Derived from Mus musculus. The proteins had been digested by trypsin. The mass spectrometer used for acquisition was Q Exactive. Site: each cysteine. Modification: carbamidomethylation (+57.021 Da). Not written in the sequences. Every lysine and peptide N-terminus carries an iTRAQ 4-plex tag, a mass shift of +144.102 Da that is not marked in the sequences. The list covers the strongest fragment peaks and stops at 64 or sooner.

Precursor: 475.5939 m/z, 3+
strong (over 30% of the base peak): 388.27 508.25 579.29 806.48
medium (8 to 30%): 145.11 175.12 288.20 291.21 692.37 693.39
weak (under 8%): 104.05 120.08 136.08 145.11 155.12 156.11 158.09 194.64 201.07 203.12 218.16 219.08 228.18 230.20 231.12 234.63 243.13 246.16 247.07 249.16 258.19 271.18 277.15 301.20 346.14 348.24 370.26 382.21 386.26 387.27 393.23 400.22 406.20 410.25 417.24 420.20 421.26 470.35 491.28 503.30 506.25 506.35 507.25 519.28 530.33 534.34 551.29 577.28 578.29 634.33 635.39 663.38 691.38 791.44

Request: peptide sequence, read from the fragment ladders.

Taking the precursor at m/z 475.5939 with its charge of 3+, we get a neutral mass of 1423.760 Da.

The y ladder begins at 19.018 (water plus a proton) and is read from the C-terminus:
y1 291.21: +272.19 = K(+144.10)
y2 388.27: +97.06 = P
y3 503.30: +115.03 = D
y4 634.33: +131.03 = M
Intact peptide (MH+) less the final y ion: 790.44 = an unresolved gap

Beginning at a proton (1.007), read the b ions from the N-terminus:
b1 246.16: +245.15 = T with the terminal +144.10
b2 393.23: +147.07 = F
b3 508.25: +115.02 = D
b4 579.29: +71.04 = A
b5 692.37: +113.08 = L/I
b6 791.44: +99.07 = V

The matched peptide is TFDAIVMDPK, calculated mass 1423.762 Da. The ladders do not distinguish L from I.

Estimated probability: 99%
Fragment matches:
- y2, 388.27
- b4, 579.29
- b3, 508.25
- y1, 291.21
- b5, 692.37
- cleaved tag, 145.11
- y2^2, 194.64
- b1, 246.16
- imm(M), 104.05
- int(VM-28), 203.12
- a4, 551.29
- y2-18, 370.26
- a1, 218.16
- int(MD), 247.07
- b2, 393.23
- imm(F), 120.08
- b6, 791.44
- y3, 503.30
- y4, 634.33
- int(VMD), 346.14
- int(MD-28), 219.08
- int(VM), 231.12